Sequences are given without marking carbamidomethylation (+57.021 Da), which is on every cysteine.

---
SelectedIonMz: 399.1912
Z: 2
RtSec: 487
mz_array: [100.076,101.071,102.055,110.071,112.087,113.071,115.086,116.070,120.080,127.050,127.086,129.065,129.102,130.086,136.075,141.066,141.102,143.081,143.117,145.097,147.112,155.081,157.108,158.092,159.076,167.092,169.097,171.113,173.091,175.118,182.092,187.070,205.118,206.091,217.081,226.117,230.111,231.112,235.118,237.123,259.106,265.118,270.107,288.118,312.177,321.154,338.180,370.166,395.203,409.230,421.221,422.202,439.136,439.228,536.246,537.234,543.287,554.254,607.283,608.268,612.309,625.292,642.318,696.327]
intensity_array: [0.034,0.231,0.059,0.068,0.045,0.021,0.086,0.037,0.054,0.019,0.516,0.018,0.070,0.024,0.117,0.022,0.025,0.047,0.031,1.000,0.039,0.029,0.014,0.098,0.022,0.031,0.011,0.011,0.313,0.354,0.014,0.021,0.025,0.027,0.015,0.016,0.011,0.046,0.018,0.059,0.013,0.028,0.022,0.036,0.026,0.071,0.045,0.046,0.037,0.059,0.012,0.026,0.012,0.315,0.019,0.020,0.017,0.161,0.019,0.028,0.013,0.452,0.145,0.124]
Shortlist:
- TAADTYR (prob. 0.99)
PTMs: none | Molecular formula: C33H52N10O13 | Calculated mass: 796.3715 Da | Share of listed intensity explained: 66% | Bond coverage: 6 of 6 | Residues the ladder does not order: none
Annotation: 112.087 (immonium R-NH3) | 115.086 (int. AA-CO) | 136.075 (immonium Y) | 143.081 (int. AA) | 145.097 (a2) | 155.081 (b2-H2O) | 157.108 (y1-H2O) | 158.092 (y1-NH3) | 159.076 (int. AD-CO) | 173.091 (b2) | 175.118 (y1) | 187.070 (int. AD) | 217.081 (int. DT) | 226.117 (b3-H2O) | 237.123 (int. TY-CO) | 265.118 (int. TY) | 270.107 (int. ADT-H2O) | 288.118 (int. ADT) | 321.154 (y2-NH3) | 338.180 (y2) | 421.221 (y3-H2O) | 422.202 (y3-NH3) | 439.228 (y3) | 536.246 (y4-H2O) | 554.254 (y4) | 607.283 (y5-H2O) | 608.268 (y5-NH3) | 625.292 (y5) | 696.327 (y6)

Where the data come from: The protease here was trypsin. Fragmentation by HCD; spectra measured on Q Exactive HF.